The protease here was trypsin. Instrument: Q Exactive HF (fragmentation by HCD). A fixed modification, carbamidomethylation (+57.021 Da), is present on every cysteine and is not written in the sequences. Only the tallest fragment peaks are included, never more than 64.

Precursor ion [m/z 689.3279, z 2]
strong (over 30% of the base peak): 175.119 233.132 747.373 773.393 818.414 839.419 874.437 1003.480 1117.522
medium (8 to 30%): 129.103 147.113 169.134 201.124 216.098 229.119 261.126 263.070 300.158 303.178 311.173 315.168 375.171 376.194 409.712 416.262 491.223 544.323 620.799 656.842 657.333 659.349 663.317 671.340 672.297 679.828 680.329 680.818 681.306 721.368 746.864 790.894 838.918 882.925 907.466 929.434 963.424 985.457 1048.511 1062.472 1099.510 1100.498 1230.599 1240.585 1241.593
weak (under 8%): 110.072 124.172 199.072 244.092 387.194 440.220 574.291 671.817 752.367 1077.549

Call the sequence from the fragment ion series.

The precursor has m/z 689.3279 and charge 2+, which gives a neutral mass of 1376.641 Da.

y series from the C-terminal end, starting value H2O + H+ (19.018):
y1 175.119: +156.101 = R
y2 303.178: +128.059 = Q
y3 416.262: +113.084 = L/I
y4 544.323: +128.061 = Q
y5 659.349: +115.026 = D
y6 773.393: +114.044 = N
y7 874.437: +101.044 = T
y8 1003.480: +129.043 = E
y9 1117.522: +114.042 = N
y10 1230.599: +113.077 = L/I
Beyond the last y ion, up to the whole peptide (MH+): 147.05 = M(+15.99)

Start at 1.007 (a proton) and follow the b series from the N-terminus:
b2 261.126: +260.119 = perhaps L/I + M(+15.99), or P + Y (order unknown)
b3 375.171: +114.045 = N

Record: peptide M(ox)LNETNDQLQR, matched; mass 1376.635 Da, calculated. The steps do not tell L from I, so the letters chosen there are not shown by the ladders.

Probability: 99%
What each peak is: 1117.522 y9; 233.132 a2; 874.437 y7; 175.119 y1; 1003.480 y8; 773.393 y6; 261.126 b2; 680.818 precursor-17^2; 1099.510 y9-18; 680.329 precursor-18^2; 544.323 y4; 659.349 y5; 1100.498 y9-17; 375.171 b3; 303.178 y2; 416.262 y3; 216.098 internal TN; 1230.599 y10; 311.173 b3-64; 985.457 y8-18; 244.092 internal NE; 387.194 y6^2